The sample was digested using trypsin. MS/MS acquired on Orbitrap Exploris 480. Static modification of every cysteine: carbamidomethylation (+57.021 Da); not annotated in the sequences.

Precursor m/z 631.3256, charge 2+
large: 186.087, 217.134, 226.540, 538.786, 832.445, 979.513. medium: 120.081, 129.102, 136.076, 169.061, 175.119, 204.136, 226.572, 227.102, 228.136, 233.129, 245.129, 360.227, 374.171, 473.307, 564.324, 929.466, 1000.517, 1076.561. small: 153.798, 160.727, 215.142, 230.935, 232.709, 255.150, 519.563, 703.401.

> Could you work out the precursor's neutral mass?
Result 1260.637 Da; calc: (m/z − 1.00728) × 2.

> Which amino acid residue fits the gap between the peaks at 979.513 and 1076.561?
The gap amounts to 97.048; the matching residue is proline (P) at residue mass 97.053.

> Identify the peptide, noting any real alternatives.
GQPFETEIGVGK
Estimated confidence: 0.99

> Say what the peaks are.
120.081: imm. F, 129.102: y1-H2O, 169.061: b2-NH3, 186.087: b2, 204.136: y2, 217.134: PF-CO internal, 245.129: PF internal, 360.227: y4, 374.171: PFE internal, 473.307: y5, 538.786: y10++, 703.401: y7, 832.445: y8, 979.513: y9, 1076.561: y10

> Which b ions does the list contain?
b2.

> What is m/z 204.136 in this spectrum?
That's y2 at m/z 204.136, in other words the last 2 residues (GK), charge 1+.